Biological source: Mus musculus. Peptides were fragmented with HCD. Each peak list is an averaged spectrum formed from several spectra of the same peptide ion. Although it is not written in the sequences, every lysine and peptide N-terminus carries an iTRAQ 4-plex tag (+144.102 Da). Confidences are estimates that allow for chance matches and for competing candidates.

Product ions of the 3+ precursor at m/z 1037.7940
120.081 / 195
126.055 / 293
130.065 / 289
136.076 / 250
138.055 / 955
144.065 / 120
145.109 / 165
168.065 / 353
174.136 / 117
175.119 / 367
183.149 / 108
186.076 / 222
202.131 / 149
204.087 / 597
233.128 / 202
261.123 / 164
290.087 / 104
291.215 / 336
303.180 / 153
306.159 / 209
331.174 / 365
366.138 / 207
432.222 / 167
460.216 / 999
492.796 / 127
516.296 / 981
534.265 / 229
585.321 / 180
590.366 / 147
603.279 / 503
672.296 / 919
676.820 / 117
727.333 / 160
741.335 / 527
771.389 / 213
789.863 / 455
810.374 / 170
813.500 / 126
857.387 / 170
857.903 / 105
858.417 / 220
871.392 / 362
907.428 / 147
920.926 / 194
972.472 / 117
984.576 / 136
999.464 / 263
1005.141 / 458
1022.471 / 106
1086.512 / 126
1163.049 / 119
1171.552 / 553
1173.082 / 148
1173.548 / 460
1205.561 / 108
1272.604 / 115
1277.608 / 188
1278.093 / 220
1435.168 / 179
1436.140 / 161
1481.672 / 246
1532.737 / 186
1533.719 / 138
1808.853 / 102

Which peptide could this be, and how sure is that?
- GEEPDVRYDFEPYVSNNSWS[+79.9663]PIMR	confident

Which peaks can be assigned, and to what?
175.12 y1, 306.16 y2, 516.30 y4, 202.13 b1, 331.17 b2, 460.22 b3, 672.30 b5, 1205.56 b9, 603.28 b9++, 676.82 b10++, 1481.67 b11, 741.34 b11++, 789.86 b12++, 871.39 b13++, 920.93 b14++, 585.32 y5-H3PO4, 972.47 y8-H3PO4, 1086.51 y9-H3PO4, 1173.55 y10-H3PO4, 1272.60 y11-H3PO4, 1532.74 y13-H3PO4, 1808.85 y15-H3PO4, 1171.55 y19-H3PO4++, 1277.61 y21-H3PO4++, 174.14 a1, 303.18 a2, 432.22 a3, 1005.14 precursor-H3PO4+++, 233.13 int PY-CO, 261.12 int PY, 534.27 int DVRY, 120.08 immonium F, 136.08 immonium Y, 145.11 tag ion, 1278.09 y21-H3PO4++ isotope, 1533.72 y13-H3PO4 isotope

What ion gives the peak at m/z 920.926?
m/z 920.926 represents b14++, namely the first 14 residues (GEEPDVRYDFEPYV), charge 2+.

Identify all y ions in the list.
y1, y2 and y4.

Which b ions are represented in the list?
b1, b2, b3, b5, b9, b10, b11, b12, b13 and b14.